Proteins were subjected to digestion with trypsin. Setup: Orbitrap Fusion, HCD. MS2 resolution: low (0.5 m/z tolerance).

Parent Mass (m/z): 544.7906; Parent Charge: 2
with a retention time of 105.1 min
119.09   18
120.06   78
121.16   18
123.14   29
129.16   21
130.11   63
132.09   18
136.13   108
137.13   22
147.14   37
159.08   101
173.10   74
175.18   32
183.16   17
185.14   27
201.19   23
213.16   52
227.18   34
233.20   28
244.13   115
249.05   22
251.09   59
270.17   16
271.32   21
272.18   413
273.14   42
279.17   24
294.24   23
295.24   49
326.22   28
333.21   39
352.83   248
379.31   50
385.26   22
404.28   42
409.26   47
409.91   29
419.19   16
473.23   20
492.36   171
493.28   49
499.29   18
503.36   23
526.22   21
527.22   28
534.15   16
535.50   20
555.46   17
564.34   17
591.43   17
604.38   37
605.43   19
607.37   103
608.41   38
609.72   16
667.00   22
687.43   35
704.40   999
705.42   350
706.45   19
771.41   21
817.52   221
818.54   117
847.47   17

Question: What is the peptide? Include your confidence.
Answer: DGVLPDIFGR (99%)

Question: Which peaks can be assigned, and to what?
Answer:
* 120.06 = Imm-F
* 173.10 = b2
* 175.18 = y1
* 244.13 = a3
* 272.18 = b3
* 352.83 = y6++
* 379.31 = y3
* 385.26 = b4
* 409.26 = y7++
* 492.36 = y4
* 493.28 = y4 M+1
* 607.37 = y5
* 608.41 = y5 M+1
* 687.43 = y6-NH3
* 704.40 = y6
* 705.42 = y6 M+1
* 817.52 = y7
* 818.54 = y7 M+1

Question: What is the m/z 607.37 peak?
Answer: The m/z 607.37 peak is y5, meaning the last 5 residues (DIFGR), charge 1+.

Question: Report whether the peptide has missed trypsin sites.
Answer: No.